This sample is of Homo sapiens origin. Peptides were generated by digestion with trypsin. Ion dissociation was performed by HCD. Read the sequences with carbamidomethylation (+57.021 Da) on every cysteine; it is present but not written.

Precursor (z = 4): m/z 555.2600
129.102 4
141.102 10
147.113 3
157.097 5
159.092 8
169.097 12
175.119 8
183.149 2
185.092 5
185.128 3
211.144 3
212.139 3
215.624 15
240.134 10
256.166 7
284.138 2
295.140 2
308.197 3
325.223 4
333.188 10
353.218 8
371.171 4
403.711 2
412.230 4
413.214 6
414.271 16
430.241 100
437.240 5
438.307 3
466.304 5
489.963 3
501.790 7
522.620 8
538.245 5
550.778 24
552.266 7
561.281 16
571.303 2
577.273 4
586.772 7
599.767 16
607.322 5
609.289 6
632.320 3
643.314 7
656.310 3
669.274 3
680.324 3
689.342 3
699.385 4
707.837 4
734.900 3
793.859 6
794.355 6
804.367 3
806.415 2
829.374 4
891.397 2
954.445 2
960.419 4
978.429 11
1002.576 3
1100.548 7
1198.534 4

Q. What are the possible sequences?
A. SPWSNKYDPPLEDGAMPSAR [secure, 99%]

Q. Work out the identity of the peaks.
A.
157.097 → a2
159.092 → Imm-W
175.119 → y1
183.149 → internal PL-CO
185.092 → b2
211.144 → internal PL
215.624 → y4²⁺
284.138 → internal PW
308.197 → internal PPL
333.188 → y3
371.171 → b3
412.230 → y4-H2O
413.214 → y4-NH3
430.241 → y4
437.240 → internal PPLE
538.245 → b9²⁺
552.266 → internal PPLED
561.281 → y5
586.772 → b10²⁺
609.289 → internal PPLEDG
632.320 → y6
643.314 → b11²⁺
689.342 → y7
707.837 → b12²⁺
793.859 → b14²⁺
794.355 → b14²⁺ isotope
804.367 → y8
829.374 → b15²⁺
960.419 → b8-H2O
978.429 → b8

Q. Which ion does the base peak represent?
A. Ion: y4. m/z: 430.241. Corresponds to the last 4 residues (PSAR), charge 1+.